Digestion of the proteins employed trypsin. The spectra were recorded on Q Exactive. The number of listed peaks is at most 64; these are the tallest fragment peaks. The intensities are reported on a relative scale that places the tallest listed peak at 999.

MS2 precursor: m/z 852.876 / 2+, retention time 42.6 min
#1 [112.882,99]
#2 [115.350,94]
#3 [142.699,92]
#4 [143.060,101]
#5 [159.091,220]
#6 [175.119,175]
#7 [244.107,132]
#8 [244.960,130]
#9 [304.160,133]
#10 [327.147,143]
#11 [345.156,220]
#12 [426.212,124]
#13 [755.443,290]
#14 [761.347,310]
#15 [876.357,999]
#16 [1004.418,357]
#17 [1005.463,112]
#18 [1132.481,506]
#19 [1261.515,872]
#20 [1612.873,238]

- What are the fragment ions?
  immonium W (159.091), y1 (175.119), b2 (244.107), y2 (304.160), b3-18 (327.147), b3 (345.156), b4-18 (426.212), y6 (761.347), y7 (876.357), y8 (1004.418), y9 (1132.481), y10 (1261.515)

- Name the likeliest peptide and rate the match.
  WGTVEQQDQAEEER [0.99]

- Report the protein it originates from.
  Cilia- and flagella-associated protein 45 (Dmel\CG5062, Q9W4E4), residues 264 to 277; the same sequence is also encoded elsewhere (other genes: 1).

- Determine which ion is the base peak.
  What appears at m/z 876.357 is y7, namely the last 7 residues (DQAEEER), charge 1+.

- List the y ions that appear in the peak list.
  y1, y2, y6, y7, y8, y9 and y10.